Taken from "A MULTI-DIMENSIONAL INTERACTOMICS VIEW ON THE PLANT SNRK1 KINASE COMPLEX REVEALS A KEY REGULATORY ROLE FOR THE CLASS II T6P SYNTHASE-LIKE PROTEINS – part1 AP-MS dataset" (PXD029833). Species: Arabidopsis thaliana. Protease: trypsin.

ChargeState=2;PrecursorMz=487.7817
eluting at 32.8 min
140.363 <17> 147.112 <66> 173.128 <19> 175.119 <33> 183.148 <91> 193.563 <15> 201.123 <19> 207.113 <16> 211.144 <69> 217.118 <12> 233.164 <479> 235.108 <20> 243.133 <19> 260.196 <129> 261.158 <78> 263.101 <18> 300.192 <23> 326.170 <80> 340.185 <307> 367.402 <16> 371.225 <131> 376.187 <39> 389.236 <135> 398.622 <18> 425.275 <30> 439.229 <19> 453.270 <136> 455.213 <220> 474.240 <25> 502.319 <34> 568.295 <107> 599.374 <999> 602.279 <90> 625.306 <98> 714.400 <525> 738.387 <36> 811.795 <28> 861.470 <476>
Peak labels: y1 (147.11) | y2 (260.20) | y3 (389.24) | y4 (502.32) | y5 (599.37) | y5^2 (300.19) | y6 (714.40) | y7 (861.47) | b2 (261.16) | b3 (376.19) | y3-H2O (371.23) | a2 (233.16) | internal PI-CO (183.15) | internal PI (211.14) | internal FD-CO (235.11) | internal IE (243.13) | internal FD (263.10) | internal DPI (326.17) | internal PIE (340.19) | internal PIEI (453.27) | internal DPIE (455.21)
Best hit: IFDPIEIK, probability 99%
Formula: C47H75N9O13; Calculated mass: 973.5484 Da; Matched intensity: 87%; Backbone bonds with an ion: 7 of 7; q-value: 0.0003